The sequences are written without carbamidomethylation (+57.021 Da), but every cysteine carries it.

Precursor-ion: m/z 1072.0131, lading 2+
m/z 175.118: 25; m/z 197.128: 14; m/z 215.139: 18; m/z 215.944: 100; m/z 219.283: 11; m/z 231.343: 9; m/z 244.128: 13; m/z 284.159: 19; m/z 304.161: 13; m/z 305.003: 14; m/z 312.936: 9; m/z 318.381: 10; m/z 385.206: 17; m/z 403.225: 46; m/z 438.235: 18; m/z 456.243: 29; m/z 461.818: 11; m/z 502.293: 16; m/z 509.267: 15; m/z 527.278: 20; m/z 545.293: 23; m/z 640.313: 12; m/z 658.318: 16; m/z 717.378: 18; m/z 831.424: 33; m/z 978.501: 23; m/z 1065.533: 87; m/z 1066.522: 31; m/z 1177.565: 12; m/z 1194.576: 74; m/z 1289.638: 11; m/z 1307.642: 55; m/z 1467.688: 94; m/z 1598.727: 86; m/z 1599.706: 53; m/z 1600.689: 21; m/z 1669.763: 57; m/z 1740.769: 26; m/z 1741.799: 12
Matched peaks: 175.118 y1 +R; 304.161 y2 +E; 502.293 y4 +VV; 717.378 y6 +SQ; 831.424 y7 +N; 978.501 y8 +F; 1065.533 y9 +S; 1194.576 y10 +E; 1307.642 y11 +L; 1467.688 y12 +C; 1598.727 y13 +M; 1669.763 y14 +A; 403.225 b4; 545.293 b6 +AA; 1740.769 b16; 1177.565 y10-NH3; 1289.638 y11-H2O; 284.159 b3-H2O; 385.206 b4-H2O; 456.243 b5-H2O; 527.278 b6-H2O; 658.318 b7-H2O; 197.128 internal-TL-H2O; 215.139 internal-TL; 244.128 internal-TAA
Sequence: STLTAAMCLESFNSQVVER
Estimated confidence: almost certain
PTMs: only the fixed ones | Monoisotopic mass: 2142.0085 Da | Intensity explained: 72% | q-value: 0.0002 | Neutral mass: 2142.012 Da | Order taken from the database: S1-T4, S14-Q15

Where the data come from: Digestion protease: trypsin. Precursors were fragmented using HCD; instrument: Q Exactive HF-X.